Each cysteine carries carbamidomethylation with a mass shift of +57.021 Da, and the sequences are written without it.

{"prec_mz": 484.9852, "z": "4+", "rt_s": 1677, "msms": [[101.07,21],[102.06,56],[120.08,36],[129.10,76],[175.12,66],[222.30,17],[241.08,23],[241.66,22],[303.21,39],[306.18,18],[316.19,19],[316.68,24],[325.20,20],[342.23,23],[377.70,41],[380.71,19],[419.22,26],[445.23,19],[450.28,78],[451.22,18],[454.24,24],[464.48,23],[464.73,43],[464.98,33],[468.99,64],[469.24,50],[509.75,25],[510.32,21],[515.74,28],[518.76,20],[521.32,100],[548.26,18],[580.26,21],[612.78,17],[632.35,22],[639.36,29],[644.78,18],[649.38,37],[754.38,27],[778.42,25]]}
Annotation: imm Q (101.07), imm E (102.06), imm F (120.08), y1 (175.12), y2 (303.21), y5-NH3^2 (316.68), y5^2 (325.20), b3 (342.23), b7^2 (377.70), y6-H2O^2 (380.71), y7-H2O^2 (445.23), y3 (450.28), b8^2 (451.22), y7^2 (454.24), precursor-CH4SO^4 (468.99), precursor-CH4SO^4 isotope (469.24), y8-H2O^2 (509.75), b5 (510.32), b9^2 (515.74), y8^2 (518.76), y4 (521.32), b10^2 (580.26), y5-NH3 (632.35), b6 (639.36), b11^2 (644.78), y5 (649.38), b7 (754.38), y6 (778.42)
Call: GKRPAEDM[+15.9949]EEEQAFKR (firm, 99%)
Modifications: oxidation on M8; Monoisotopic mass: 1935.9109 Da; Mass error: +0.4 ppm; Neutral mass: 1935.912 Da; Order not fixed by the main ion series: G1-R3, P4-A5

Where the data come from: The origin of the sample is Homo sapiens. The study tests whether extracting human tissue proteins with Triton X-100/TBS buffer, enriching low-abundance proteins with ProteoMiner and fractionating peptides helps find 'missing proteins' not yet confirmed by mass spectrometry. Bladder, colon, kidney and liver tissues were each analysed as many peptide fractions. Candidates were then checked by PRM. Sample conditions: material: bladder tissue; method: LC-MS/MS, Q Exactive HF. For these spectra the fragmentation method was HCD.